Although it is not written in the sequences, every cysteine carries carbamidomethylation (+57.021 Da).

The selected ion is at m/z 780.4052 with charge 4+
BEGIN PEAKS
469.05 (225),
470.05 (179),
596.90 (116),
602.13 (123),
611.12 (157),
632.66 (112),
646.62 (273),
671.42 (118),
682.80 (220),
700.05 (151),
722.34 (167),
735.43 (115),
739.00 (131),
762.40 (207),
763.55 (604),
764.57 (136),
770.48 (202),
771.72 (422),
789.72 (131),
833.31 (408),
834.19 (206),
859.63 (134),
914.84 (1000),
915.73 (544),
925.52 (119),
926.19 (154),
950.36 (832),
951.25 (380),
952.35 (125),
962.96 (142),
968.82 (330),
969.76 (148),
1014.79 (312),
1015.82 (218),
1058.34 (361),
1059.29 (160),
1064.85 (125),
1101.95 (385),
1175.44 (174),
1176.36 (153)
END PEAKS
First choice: AEKQDVVFSSEAYSTLVGLLLSKDDFTR, 90%
Theoretical neutral mass: 3117.5870 Da; Bond coverage: 10 of 27; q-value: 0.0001; Taxon: Rattus norvegicus; Observed mass: 3117.592 Da
Fragment matches: 611.12 b11²⁺, 646.62 b12²⁺, 671.42 b6, 739.00 y13²⁺, 762.40 b14-H2O²⁺, 770.48 b7, 771.72 b14²⁺, 789.72 y14²⁺, 833.31 y15²⁺, 914.84 y16²⁺, 950.36 y17²⁺, 1014.79 y18²⁺, 1058.34 y19²⁺, 1101.95 y20²⁺, 1175.44 y21²⁺

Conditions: Species: Rattus norvegicus. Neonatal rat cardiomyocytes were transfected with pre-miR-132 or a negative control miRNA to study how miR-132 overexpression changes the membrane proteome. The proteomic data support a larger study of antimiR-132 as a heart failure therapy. Membrane protein extraction (Mem-PER kit), urea/thiourea denaturation, DTT/iodoacetamide, acetone precipitation, trypsin digestion, C18 cleanup; nanoLC 2 h gradient, Orbitrap Fusion Lumos, CID MS2 in ion trap; each sample injected twice. Sample details: material: neonatal rat cardiomyocytes, membrane protein fraction. The enzyme used for digestion was trypsin. Data were collected on Orbitrap Fusion Lumos. Fragment m/z values are accurate only to about 0.5.